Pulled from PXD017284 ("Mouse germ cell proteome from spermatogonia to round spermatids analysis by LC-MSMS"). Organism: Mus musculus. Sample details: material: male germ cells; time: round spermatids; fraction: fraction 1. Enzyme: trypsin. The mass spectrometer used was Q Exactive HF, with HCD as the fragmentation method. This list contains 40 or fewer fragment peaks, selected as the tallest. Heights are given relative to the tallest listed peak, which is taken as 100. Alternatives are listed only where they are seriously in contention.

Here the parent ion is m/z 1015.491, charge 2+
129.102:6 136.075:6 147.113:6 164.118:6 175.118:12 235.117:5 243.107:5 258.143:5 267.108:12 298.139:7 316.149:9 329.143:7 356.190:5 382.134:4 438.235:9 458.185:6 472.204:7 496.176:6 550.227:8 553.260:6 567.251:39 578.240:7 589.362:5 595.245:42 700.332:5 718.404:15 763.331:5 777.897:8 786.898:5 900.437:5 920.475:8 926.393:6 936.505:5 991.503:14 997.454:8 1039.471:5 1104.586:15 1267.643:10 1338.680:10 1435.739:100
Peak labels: y1 +R at 175.118, y5 at 589.362, y6 +E at 718.404, y9 +ASD at 991.503, y10 +L at 1104.586, y11 +Y at 1267.643, y12 +A at 1338.680, y13 +P at 1435.739, y14^2 +H at 786.898, b3 +VND at 329.143, b4 +E at 458.185, b5 +H at 595.245, b7 +PA at 763.331, b8 +Y at 926.393, b9 +L at 1039.471, y14-H2O^2 at 777.897, a5 at 567.251, HP internal at 235.117, EH internal at 267.108, DEH internal at 382.134, NDEH internal at 496.176, immonium Y at 136.075
Proposed peptide: VNDEHPAYLASDEITTVR
Conf.: 99%
Alternative assignments: none
Molecular formula: C87H136N24O32; Calculated mass: 2028.9752 Da; Explained intensity: 74%; Backbone bonds with an ion: 10 of 17; Precursor neutral mass: 2028.967 Da